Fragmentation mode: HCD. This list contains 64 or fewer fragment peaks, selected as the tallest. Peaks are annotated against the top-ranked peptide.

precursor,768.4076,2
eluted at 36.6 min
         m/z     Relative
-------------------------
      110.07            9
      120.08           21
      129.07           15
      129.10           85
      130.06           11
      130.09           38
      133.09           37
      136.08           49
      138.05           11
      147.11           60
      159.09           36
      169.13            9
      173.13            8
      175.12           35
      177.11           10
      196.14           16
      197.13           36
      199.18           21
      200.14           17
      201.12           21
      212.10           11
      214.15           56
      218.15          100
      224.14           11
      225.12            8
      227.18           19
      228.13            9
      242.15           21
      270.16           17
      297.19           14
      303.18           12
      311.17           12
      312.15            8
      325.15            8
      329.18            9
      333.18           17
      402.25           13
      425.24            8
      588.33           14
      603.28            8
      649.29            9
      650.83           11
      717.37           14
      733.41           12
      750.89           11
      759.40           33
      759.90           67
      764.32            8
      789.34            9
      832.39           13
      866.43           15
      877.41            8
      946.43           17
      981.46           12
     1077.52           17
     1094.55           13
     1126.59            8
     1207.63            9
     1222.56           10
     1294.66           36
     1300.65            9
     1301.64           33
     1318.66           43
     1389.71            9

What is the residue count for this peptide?
Peptide length = 13 residues.

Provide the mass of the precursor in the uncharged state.
1534.801 Da, calculated as (m/z − 1.00728) × 2.

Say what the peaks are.
147.11 y1, 218.15 y2, 333.18 y3, 866.43 y7, 981.46 y8, 1094.55 y9, 1207.63 y10, 1294.66 y11, 242.15 b2, 329.18 b3, 1318.66 b11, 1389.71 b12, 129.10 y1-H2O, 130.09 y1-NH3, 200.14 y2-H2O, 201.12 y2-NH3, 1077.52 y9-NH3, 224.14 b2-H2O, 225.12 b2-NH3, 311.17 b3-H2O, 312.15 b3-NH3, 425.24 b4-NH3, 1300.65 b11-H2O, 1301.64 b11-NH3, 650.83 b11-H2O++, 214.15 a2, 759.40 p-H2O++, 759.90 p-NH3++, 199.18 int. LL-CO, 227.18 int. LL, 120.08 Imm-F

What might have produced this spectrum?
  QLSLLDRFTEDAK | 99%

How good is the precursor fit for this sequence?
The calculated value is m/z 768.4068, and the resulting error is +1.0 ppm.

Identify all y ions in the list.
y1, y2, y3, y7, y8, y9, y10 and y11.

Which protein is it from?
Alpha-1-antichymotrypsin (SERPINA3, P01011), residues 146 to 158.

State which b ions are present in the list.
b2, b3, b11 and b12.